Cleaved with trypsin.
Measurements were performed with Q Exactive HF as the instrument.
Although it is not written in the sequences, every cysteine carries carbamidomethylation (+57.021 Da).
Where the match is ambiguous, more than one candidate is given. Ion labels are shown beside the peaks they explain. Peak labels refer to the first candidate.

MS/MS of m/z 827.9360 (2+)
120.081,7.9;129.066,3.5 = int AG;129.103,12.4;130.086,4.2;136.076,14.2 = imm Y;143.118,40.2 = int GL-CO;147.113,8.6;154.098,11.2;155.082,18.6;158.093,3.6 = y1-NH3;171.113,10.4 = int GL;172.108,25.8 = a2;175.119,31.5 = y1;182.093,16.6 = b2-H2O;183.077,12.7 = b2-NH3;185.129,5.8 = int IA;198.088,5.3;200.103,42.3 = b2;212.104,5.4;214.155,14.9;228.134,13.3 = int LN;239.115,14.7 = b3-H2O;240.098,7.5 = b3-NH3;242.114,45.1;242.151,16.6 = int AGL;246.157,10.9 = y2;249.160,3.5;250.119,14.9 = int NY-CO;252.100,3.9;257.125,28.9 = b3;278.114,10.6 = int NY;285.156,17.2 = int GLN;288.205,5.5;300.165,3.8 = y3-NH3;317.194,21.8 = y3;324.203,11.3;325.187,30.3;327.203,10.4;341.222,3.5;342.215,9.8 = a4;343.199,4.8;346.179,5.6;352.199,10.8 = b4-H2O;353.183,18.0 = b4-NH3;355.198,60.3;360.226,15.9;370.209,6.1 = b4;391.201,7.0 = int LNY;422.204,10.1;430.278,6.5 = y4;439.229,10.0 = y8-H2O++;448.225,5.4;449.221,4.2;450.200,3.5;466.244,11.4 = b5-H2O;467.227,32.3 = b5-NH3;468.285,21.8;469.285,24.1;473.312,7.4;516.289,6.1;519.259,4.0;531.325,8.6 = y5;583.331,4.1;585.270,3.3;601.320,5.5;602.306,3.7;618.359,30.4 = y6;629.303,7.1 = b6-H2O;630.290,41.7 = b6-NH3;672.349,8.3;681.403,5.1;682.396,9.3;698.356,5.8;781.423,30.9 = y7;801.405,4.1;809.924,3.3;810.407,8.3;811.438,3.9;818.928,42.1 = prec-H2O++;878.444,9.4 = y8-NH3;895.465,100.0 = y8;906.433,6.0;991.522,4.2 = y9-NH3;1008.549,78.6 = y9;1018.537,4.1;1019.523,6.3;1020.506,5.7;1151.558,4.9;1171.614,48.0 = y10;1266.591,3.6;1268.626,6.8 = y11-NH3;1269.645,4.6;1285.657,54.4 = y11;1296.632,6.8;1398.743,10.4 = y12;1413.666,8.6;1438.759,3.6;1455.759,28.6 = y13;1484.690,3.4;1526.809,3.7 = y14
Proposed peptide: QAGLNYINYSTIAAR, very strong, 99%
Formula: C73H115N21O23 | Calculated monoisotopic mass: 1653.8475 Da | Precursor error: +6.0 ppm | Matched intensity: 66% | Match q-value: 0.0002 | Measured neutral mass: 1653.857 Da